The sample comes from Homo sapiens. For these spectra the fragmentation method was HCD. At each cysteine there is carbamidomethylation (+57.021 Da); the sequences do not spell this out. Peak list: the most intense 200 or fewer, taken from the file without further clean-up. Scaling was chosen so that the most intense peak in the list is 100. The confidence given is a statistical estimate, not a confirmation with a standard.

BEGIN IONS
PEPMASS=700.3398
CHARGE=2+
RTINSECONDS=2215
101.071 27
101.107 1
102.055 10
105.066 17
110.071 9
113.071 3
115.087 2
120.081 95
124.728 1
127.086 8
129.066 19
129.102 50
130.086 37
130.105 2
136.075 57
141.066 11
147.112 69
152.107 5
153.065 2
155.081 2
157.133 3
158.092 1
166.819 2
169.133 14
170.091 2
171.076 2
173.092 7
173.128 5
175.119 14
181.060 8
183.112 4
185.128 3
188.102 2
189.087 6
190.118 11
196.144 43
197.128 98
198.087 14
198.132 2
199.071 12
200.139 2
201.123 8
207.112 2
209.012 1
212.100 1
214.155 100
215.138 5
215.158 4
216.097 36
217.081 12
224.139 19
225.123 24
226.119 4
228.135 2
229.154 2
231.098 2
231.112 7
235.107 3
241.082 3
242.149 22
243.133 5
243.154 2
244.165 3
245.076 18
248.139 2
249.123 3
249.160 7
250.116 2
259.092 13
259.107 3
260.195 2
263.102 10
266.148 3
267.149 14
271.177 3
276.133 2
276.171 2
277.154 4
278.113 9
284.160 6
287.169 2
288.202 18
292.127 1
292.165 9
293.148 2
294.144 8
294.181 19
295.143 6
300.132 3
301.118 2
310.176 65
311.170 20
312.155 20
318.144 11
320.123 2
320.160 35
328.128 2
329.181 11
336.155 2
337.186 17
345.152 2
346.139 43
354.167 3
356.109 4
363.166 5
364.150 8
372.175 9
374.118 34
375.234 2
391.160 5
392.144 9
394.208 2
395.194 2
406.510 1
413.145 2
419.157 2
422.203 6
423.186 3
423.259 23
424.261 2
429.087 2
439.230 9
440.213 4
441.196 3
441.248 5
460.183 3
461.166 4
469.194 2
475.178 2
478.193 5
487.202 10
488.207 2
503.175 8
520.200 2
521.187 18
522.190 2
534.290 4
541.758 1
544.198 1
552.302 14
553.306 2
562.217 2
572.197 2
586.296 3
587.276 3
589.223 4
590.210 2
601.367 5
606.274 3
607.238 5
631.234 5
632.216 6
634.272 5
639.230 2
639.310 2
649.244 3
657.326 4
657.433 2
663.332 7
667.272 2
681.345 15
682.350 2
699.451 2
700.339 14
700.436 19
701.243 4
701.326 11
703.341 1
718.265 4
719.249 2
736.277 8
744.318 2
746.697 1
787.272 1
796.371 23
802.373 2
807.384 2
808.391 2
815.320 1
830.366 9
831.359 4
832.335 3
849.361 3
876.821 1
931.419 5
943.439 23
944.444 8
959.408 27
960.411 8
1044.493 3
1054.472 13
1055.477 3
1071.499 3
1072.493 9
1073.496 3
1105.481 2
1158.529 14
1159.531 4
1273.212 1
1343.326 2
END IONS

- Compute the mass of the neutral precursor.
  1398.665 Da, found by subtracting 1.00728 from the m/z and multiplying the difference by 2.

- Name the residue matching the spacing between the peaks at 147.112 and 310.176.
  The gap comes to 163.064. The residue that fits is tyrosine (Y), residue mass 163.063.

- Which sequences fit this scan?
  QLSQFDEELYK, 99%

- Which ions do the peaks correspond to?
  101.071 a1, 101.107 imm. K, 102.055 imm. E, 120.081 imm. F, 129.102 y1-H2O, 130.086 y1-NH3, 130.105 y1-H2O M+1, 136.075 imm. Y, 147.112 y1, 173.128 int LS-CO, 183.112 int LS-H2O, 188.102 int SQ-CO, 198.087 int SQ-H2O, 201.123 int LS, 214.155 a2, 215.138 int EL-CO, 215.158 a2 M+1, 216.097 int SQ, 217.081 int DE-CO, 224.139 b2-H2O, 225.123 b2-NH3, 231.098 int EE-CO, 235.107 int FD-CO, 241.082 int EE-H2O, 242.149 b2, 243.133 int EL, 243.154 b2 M+1, 245.076 int DE, 248.139 int QF-CO, 249.160 int LY-CO, 259.092 int EE, 263.102 int FD, 276.133 int QF, 277.154 int LY, 292.165 y2-H2O, 293.148 y2-NH3, 310.176 y2, 311.170 b3-H2O, 312.155 b3-NH3, 329.181 b3, 345.152 int SQF-H2O, 354.167 int EEL-H2O, 356.109 int DEE-H2O, 363.166 int SQF, 372.175 int EEL, 374.118 int DEE, 391.160 int QFD, 392.144 int FDE, 423.259 y3, 424.261 y3 M+1, 439.230 b4-H2O, 440.213 b4-NH3, 478.193 int SQFD, 487.202 int DEEL, 488.207 int DEEL M+1, 520.200 int QFDE, 521.187 int FDEE, 522.190 int FDEE M+1, 534.290 y4-H2O, 552.302 y4, 553.306 y4 M+1, 586.296 b5-H2O, 587.276 b5-NH3, 663.332 y5-H2O, 681.345 y5, 682.350 y5 M+1, 700.339 p++, 796.371 y6, 830.366 b7-H2O, 943.439 y7, 944.444 y7 M+1, 959.408 b8-H2O, 960.411 b8-H2O M+1, 1054.472 y8-NH3, 1055.477 y8-NH3 M+1, 1071.499 y8, 1072.493 b9-H2O, 1073.496 b9-H2O M+1, 1158.529 y9, 1159.531 y9 M+1

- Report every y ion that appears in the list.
  y1, y2, y3, y4, y5, y6, y7, y8 and y9.

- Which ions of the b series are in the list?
  b2 and b3.